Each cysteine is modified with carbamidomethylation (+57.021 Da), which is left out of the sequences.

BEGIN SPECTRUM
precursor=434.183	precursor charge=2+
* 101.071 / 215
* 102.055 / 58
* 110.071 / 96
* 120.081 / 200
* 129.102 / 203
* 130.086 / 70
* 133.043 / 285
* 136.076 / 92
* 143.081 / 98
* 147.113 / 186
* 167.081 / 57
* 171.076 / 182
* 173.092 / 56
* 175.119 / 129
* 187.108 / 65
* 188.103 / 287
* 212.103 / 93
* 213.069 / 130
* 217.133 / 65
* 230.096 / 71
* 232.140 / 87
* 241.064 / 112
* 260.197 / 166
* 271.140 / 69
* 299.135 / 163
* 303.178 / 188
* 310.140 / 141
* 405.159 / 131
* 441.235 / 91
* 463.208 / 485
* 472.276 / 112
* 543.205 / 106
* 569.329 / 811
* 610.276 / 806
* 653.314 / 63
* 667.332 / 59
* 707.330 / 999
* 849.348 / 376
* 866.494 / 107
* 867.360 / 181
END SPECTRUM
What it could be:
1. CPFCGAR (confidence 65%)
2. CPFCAGR (confidence 20%)
The fragments do not clearly separate these candidates.
Precursor neutral mass: 866.351 Da
Assigned peaks for the leading candidate: 175.119: y1+, 303.178: y3+, 463.208: y4+, 610.276: y5+, 707.330: y6+, 405.159: b3+, 133.043: a1+, 230.096: a2+, 867.360: prec+, 120.081: immonium F

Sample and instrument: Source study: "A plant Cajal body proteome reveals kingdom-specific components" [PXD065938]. Species sampled: Nicotiana benthamiana. The sample: material: leaf nuclear fractions and isolated Cajal bodies; extract: fluorescence-activated sorted nuclei and particles, crosslink reversed; method: label-free, Orbitrap Exploris 480, top20 HCD; pooled peak list. The protein sample was treated with trypsin for digestion. The software merged each recognised isotope cluster into one peak at charge 1.